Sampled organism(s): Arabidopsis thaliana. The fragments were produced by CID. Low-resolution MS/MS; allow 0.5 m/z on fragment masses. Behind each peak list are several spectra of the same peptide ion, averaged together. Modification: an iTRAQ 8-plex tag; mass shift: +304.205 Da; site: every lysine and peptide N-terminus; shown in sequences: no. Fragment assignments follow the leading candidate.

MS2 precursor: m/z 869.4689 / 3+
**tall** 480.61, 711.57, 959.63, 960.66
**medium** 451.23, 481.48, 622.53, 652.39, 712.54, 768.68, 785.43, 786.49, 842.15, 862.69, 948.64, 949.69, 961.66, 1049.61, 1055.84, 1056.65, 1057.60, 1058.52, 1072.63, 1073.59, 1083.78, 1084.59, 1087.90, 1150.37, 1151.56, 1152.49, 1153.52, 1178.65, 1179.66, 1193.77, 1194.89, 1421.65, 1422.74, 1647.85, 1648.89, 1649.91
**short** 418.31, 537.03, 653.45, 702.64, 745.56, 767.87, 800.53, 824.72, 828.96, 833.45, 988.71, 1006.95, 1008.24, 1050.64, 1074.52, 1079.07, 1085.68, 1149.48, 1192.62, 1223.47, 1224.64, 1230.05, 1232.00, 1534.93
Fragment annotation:
652.39,y6
959.63,y9
480.61,y9 2+
1072.63,y10
537.03,y10 2+
418.31,b1
622.53,b3
785.43,b4
948.64,b5
1049.61,b6
1178.65,b7
1421.65,b9
1534.93,b10
767.87,b10 2+
1647.85,b11
711.57,y18 3+ or b9 2+
653.45,y6 M+1
786.49,b4 M+1
949.69,b5 M+1
960.66,y9 M+1
1050.64,b6 M+1
1179.66,b7 M+1
1422.74,b9 M+1
1648.89,b11 M+1
Leading candidate: LGFYYTENEILPPLPVGSHR
Estimated probability: 0.99
Theoretical neutral mass: 2605.3847 Da
Protein: Xylulose kinase 2 (XK2, Q949W8)
Protein positions: 377-396
Protein's organism: Arabidopsis thaliana
Order not shown by the fragments: G2-F3, N8-E9, P12-L14, P15-R20